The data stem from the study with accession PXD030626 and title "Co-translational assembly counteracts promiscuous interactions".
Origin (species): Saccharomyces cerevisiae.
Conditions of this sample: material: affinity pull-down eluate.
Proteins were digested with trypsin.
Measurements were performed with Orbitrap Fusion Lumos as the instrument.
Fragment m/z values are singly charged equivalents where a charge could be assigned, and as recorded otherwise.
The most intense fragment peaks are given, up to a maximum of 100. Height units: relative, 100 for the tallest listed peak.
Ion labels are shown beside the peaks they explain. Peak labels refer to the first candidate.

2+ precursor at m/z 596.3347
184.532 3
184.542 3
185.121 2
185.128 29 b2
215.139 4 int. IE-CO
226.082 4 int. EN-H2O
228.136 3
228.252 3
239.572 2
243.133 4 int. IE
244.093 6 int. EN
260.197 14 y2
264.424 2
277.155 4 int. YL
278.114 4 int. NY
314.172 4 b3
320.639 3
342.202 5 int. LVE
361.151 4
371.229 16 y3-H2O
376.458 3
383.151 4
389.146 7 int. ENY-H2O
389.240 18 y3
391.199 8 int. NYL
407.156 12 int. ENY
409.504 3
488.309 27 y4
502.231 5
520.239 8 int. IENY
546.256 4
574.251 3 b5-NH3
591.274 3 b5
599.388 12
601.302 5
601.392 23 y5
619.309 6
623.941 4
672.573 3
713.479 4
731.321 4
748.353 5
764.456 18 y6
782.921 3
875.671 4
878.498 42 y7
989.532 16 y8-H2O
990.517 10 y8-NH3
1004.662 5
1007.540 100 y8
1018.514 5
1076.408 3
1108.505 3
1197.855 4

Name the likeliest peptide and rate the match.
AIENYLVELK
Confidence in the match: 99%